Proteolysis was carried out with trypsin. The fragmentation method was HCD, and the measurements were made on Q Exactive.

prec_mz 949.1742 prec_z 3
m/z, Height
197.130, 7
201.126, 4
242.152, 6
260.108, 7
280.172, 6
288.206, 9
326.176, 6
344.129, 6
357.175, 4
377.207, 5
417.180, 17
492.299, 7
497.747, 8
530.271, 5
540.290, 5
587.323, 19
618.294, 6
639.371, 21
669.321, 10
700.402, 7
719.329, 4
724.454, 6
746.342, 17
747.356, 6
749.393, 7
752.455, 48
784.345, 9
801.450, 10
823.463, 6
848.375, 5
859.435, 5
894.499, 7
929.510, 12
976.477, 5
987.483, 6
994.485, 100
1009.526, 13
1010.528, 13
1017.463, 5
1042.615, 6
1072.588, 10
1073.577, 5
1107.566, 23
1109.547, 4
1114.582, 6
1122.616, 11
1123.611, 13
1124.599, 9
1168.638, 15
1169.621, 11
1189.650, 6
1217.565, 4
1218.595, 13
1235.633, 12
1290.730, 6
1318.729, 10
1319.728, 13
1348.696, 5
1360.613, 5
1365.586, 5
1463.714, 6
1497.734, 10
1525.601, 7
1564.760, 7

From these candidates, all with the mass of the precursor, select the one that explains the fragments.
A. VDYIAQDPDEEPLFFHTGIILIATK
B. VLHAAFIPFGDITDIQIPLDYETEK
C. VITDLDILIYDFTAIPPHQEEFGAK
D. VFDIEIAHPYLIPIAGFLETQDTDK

(B)
Matched b and y fragment ions: 1 for A, 15 for B, 0 for C and 1 for D.

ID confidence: 99%
Marked peaks: 994.49 [y8]; 752.46 [b7]; 1107.57 [y9]; 639.37 [b6]; 417.18 [int(PFGD)]; 1168.64 [b11]; 1218.60 [y10-NH3]; 1235.63 [y10]; 669.32 [y5]; 784.35 [y6]; 497.75 [y8²⁺]; 749.39 [b14²⁺]; 492.30 [b5]; 1564.76 [y13]; 724.45 [a7]; 242.15 [int(IQ)]; 1463.71 [y12]; 326.18 [int(PLD)]; 976.48 [y8-H2O]; 530.27 [int(PFGDI)]; 1348.70 [y11]; 377.21 [y3]; 719.33 [int(PLDYET)]
Probably mixed in: MQMFQLHGDEFC[Carbamidomethyl]PVLDATFVMVAR (3+), giving 260.11 [b2]; 823.46 [y7]; 894.50 [y8]; 1009.53 [y9]; 1122.62 [y10]; 1318.73 [y12]